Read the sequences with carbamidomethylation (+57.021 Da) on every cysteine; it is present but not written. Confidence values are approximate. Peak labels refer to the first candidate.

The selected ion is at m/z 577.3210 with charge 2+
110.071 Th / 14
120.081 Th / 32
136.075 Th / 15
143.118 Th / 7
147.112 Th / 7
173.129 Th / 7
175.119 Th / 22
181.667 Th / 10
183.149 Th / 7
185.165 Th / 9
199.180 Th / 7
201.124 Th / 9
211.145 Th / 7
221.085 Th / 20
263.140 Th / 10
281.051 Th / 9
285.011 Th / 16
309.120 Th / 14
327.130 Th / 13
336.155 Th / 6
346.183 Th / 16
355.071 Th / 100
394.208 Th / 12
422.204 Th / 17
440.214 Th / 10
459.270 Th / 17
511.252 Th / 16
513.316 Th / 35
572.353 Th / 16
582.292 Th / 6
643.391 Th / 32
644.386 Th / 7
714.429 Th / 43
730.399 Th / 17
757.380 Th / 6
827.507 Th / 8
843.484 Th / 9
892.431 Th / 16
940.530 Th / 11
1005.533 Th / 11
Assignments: 175.12 (y1 +R); 346.18 (y3 +GN); 459.27 (y4 +I); 572.35 (y5 +L); 643.39 (y6 +A); 714.43 (y7 +A); 827.51 (y8 +L); 327.13 (b4); 440.21 (b5 +L); 511.25 (b6 +A); 582.29 (b7 +A); 309.12 (b4-H2O); 422.20 (b5-H2O)
Best candidate: [Gln->pyro-Glu]-QAGSLAALIGNR
Confidence: 99%
Runners-up: none close
PTMs: cyclisation to pyroglutamate on the N-terminus | Molecular formula: C49H84N16O16 | Calculated monoisotopic mass: 1152.6251 Da | Mass error: +2.0 ppm | Explained intensity: 36% | Bond coverage: 7 of 11 | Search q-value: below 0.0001 | From protein: Uncharacterized protein Rv0940c (Rv0940c, P9WKP1) | Precursor neutral mass: 1152.627 Da | Order not fixed by the main ion series: Q1-S4, G10-N11

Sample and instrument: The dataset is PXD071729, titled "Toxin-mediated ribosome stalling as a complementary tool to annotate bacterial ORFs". In terms of species, the sample is from Mycobacterium tuberculosis H37Rv. The protein sample was treated with trypsin for digestion. Measurements were performed with Orbitrap Eclipse as the instrument.